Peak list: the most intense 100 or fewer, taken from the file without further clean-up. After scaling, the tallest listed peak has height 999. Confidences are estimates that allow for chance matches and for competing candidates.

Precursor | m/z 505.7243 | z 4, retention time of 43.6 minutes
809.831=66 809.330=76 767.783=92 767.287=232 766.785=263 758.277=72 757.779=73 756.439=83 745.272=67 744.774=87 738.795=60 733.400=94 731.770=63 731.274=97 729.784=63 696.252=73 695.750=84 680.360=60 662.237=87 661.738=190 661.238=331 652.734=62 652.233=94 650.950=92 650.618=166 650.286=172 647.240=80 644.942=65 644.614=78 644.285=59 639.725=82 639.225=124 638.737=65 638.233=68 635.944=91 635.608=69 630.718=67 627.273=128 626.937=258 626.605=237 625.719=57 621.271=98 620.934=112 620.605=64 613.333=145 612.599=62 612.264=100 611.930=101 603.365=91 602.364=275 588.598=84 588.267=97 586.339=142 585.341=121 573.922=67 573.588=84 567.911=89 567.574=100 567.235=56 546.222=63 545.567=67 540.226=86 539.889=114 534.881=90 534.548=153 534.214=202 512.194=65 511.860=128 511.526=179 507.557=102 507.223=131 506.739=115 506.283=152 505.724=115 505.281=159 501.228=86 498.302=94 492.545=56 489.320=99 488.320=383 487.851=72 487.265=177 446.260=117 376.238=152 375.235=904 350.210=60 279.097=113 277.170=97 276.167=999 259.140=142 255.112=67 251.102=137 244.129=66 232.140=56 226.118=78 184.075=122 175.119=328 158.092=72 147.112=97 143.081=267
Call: AADKDTC[Carbamidomethyl]FSTEGPNLVTR plus a calcium ion in place of two protons (+37.947 Da), site not determined
Conf.: 90%
Lower-ranked matches: none
Source protein: Albumin (Alb, P07724)
Precursor neutral mass: 2018.868 Da
Assigned peaks:
mz,ion
175.119,y1
276.167,y2
375.235,y3
488.320,y4
602.364,y5
350.210,y6^2+
756.439,y7
588.267,y15^3+
626.605,y16^3+
650.286,y17^3+
143.081,b2
501.228,b5
661.238,b12^2+
766.785,b14^2+
158.092,y1-NH3
259.140,y2-NH3
585.341,y5-NH3
809.330,y14-NH3^2+
652.233,b12-H2O^2+
757.779,b14-H2O^2+
505.724,precursor^4+
244.129,internal DK
277.170,y2 isotope
376.238,y3 isotope
489.320,y4 isotope
588.598,y15^3+ isotope
603.365,y5 isotope
626.937,y16^3+ isotope
627.273,y16^3+ 2nd isotope
650.618,y17^3+ isotope
650.950,y17^3+ 2nd isotope
652.734,b12-H2O^2+ isotope
661.738,b12^2+ isotope
662.237,b12^2+ 2nd isotope
758.277,b14-H2O^2+ isotope
767.287,b14^2+ isotope
767.783,b14^2+ 2nd isotope
809.831,y14-NH3^2+ isotope

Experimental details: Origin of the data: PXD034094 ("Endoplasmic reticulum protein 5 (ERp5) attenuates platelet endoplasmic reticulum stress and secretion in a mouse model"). Sample species: Mus musculus. The sample: genotype: wild type; material: platelet releasate; treatment: thrombin 0.5 U/ml; time: 5 min; sex: male. Enzymatic digestion was performed using trypsin. The measurements used Q Exactive HF as the mass spectrometer and HCD for fragmentation.